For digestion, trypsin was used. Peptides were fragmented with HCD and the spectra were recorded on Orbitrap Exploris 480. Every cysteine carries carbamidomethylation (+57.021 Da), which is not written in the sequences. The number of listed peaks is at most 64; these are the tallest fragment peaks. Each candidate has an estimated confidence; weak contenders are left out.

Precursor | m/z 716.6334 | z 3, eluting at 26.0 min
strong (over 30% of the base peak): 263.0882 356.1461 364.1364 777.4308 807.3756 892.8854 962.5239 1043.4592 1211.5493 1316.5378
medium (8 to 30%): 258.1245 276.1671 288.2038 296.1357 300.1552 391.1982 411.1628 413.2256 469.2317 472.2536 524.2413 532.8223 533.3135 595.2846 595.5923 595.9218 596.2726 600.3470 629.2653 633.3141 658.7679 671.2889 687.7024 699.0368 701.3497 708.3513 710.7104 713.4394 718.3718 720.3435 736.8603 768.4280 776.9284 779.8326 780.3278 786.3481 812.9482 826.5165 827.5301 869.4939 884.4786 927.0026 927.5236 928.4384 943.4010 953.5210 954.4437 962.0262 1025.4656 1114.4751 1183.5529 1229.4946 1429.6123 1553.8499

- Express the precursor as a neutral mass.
  Using (m/z − 1.00728) × 3, the mass is 2146.878 Da.

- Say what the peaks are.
  276.1671  y2
413.2256  y3
633.3141  y5
720.3435  y6
807.3756  y7
954.4437  y8
1114.4751  y9
1229.4946  y10
1316.5378  y11
658.7679  y11^2+
1429.6123  y12
779.8326  y13^2+
892.8854  y15^2+
595.5923  y15^3+
943.4010  y16^2+
263.0882  b2
364.1364  b3
356.1461  internal PEE
469.2317  internal PEEI
671.2889  internal PEEISD
595.9218  y15^3+ 13C
780.3278  y13^2+ 13C

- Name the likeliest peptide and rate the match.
  #1 MMTPEEISDCFSSGYHTR, probability 0.99
Likely also present: SHADLAPYIDHTLLKPEAR (3+, m/z 716.38): b3 296.1357, b4 411.1628, y4 472.2536, b6 595.2846, y5 600.3470, y7 826.5165